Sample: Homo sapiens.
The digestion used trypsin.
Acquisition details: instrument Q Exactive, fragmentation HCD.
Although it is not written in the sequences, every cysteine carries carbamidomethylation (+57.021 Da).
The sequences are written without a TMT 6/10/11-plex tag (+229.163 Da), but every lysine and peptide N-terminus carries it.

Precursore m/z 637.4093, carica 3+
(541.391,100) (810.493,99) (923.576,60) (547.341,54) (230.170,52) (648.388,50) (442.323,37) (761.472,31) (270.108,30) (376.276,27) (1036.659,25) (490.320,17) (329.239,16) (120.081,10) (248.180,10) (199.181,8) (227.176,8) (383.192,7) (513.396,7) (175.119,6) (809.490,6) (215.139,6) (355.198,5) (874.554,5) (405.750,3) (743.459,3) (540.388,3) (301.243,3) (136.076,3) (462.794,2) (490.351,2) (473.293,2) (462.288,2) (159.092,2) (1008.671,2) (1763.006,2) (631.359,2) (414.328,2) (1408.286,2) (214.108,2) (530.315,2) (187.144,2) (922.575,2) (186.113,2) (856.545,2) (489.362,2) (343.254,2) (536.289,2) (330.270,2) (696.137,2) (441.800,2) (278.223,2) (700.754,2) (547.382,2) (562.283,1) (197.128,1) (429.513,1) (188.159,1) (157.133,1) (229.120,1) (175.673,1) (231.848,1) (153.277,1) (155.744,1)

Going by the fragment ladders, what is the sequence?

A precursor at m/z 637.4093 with charge 3+ means a neutral mass of 1909.206 Da.

y ladder, read from the C-terminal end, beginning with water plus a proton (19.018):
y1 376.276: +357.258 = K(+229.16)
y2 490.320: +114.044 = N
y3 547.341: +57.021 = G
y4 648.388: +101.047 = T
y5 761.472: +113.084 = L/I
y6 874.554: +113.082 = L/I
Difference between MH+ and the last y ion: 1035.66 = an unresolved gap

b fragments, read from the N-terminus, starting with one proton (1.007):
b1 329.239: +328.232 = V with the terminal +229.16
b2 442.323: +113.084 = L/I
b3 541.391: +99.068 = V
b ion 810.493: +269.102 = an unresolved gap
b ion 923.576: +113.083 = L/I
b ion 1036.659: +113.083 = L/I

Putting the steps together: VLV(269.102 Da)LLLLTGNK. This is not a full sequence. Any L could be I.

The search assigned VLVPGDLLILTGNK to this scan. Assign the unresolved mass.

PGD accounts for the 269.102 gap (calc. 269.101).
The whole peptide comes to 1909.202 Da, against 1909.206 measured.

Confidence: 99%
Marked peaks: 541.39 [b3]; 810.49 [b6]; 923.58 [b7]; 547.34 [y3]; 230.17 [intact tag]; 648.39 [y4]; 442.32 [b2]; 761.47 [y5]; 270.11 [internal PGD]; 376.28 [y1]; 1036.66 [b8]; 490.32 [y2]; 329.24 [b1]; 199.18 [internal LL-CO]; 227.18 [internal LL]; 383.19 [internal PGDL]; 513.40 [a3]; 215.14 [internal LT]; 874.55 [y6]; 743.46 [y5-H2O]; 301.24 [a1]; 473.29 [y2-NH3]; 1008.67 [a8]; 631.36 [y4-NH3]; 414.33 [a2]; 530.32 [y3-NH3]; 187.14 [internal LT-CO]; 856.55 [y6-H2O]; 197.13 [internal VP]; 229.12 [internal DL]